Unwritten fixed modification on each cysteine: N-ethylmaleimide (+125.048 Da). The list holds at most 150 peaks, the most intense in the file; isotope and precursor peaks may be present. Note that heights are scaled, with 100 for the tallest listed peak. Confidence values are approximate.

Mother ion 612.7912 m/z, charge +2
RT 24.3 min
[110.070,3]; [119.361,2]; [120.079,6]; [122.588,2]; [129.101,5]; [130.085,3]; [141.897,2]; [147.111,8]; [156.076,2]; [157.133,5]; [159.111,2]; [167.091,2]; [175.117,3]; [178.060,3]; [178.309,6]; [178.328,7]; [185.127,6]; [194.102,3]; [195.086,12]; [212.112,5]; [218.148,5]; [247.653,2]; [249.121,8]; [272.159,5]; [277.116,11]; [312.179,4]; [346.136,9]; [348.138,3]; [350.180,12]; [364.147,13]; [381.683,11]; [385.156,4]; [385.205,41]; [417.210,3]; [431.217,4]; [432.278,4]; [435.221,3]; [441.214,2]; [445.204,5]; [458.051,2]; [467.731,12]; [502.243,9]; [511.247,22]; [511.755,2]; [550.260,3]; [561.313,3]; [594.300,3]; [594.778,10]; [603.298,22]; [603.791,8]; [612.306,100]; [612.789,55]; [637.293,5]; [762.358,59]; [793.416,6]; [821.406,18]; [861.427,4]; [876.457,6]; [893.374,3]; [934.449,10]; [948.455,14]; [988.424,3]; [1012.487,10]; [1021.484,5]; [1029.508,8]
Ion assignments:
* 175.117 = y1
* 312.179 = y2
* 441.214 = y3
* 762.358 = y6
* 381.683 = y6(2+)
* 861.427 = y7
* 431.217 = y7(2+)
* 948.455 = y8
* 277.116 = b2
* 364.147 = b3
* 346.136 = b3-18
* 445.204 = b4-18
* 249.121 = a2
* 612.789 = precursor(2+)
* 110.070 = immonium H
* 120.079 = immonium F
Likeliest peptide: FESVPSHEHR, probability 99%
PTMs: none
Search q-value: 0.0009
Species: Rhodotorula toruloides
Measured neutral mass: 1223.568 Da
Order not fixed by the main ion series: F1-E2, P5-H7

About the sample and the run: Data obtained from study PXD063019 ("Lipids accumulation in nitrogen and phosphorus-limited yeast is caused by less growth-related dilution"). Species in the dataset: Yarrowia lipolytica and Rhodotorula toruloides. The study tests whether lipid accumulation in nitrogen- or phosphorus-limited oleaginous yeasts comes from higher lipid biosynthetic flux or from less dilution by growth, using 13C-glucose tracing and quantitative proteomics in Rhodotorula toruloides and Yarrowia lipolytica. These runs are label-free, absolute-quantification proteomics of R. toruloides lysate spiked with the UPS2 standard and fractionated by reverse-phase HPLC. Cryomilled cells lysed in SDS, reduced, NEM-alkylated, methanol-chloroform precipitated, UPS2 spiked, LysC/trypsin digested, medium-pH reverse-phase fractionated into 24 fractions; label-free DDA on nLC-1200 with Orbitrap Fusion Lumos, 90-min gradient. Sample details: strain: IFO0880; material: cells; method: label-free data-dependent acquisition, Orbitrap Fusion Lumos. Proteolysis was carried out with trypsin. Method used for fragmentation: HCD.